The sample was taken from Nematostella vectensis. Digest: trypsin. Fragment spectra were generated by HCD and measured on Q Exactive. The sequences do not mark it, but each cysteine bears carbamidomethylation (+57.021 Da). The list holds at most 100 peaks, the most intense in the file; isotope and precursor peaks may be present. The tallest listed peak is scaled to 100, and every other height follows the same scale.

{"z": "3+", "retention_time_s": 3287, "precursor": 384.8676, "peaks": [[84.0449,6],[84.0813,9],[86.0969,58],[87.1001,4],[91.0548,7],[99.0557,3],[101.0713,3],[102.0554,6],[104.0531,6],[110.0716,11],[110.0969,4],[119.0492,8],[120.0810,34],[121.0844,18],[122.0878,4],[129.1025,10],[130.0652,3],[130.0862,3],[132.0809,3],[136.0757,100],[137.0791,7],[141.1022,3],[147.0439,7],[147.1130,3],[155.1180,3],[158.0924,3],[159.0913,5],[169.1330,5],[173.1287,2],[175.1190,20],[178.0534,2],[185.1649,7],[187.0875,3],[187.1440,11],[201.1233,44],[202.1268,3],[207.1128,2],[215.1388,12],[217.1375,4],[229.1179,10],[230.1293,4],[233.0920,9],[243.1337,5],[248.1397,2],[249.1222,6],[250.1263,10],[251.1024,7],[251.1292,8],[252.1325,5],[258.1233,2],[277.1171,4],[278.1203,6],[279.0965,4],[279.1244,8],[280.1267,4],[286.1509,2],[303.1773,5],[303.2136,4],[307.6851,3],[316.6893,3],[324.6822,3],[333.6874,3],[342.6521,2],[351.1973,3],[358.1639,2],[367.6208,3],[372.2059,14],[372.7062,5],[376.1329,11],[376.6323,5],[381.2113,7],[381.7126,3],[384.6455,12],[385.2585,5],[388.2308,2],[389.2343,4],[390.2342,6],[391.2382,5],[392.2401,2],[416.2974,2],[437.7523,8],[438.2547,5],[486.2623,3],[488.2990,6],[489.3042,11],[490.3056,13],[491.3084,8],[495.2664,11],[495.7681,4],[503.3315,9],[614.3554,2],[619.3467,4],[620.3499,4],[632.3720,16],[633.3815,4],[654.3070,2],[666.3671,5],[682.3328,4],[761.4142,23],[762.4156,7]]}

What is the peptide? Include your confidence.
{"YDIEESIKR": "99%"}

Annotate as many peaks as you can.
84.0449: immonium E-H2O, 84.0813: immonium K-NH3, 86.0969: immonium L/I, 87.1001: immonium L/I 13C, 102.0554: immonium E, 136.0757: immonium Y, 137.0791: immonium Y 13C, 158.0924: y1-NH3, 173.1287: SI-CO internal, 175.1190: y1, 201.1233: SI internal, 202.1268: SI internal 13C, 215.1388: IE-CO internal, 229.1179: DI internal, 243.1337: IE internal, 251.1024: a2, 279.0965: b2, 303.2136: y2, 307.6851: y5-H2O^2, 316.6893: y5^2, 372.2059: y6-H2O^2, 372.7062: y6-H2O^2 13C, 381.2113: y6^2, 381.7126: y6^2 13C, 416.2974: y3, 437.7523: y7^2, 438.2547: y7^2 13C, 486.2623: y8-H2O^2, 495.2664: y8^2, 495.7681: y8^2 13C, 503.3315: y4, 614.3554: y5-H2O, 632.3720: y5, 761.4142: y6, 762.4156: y6 13C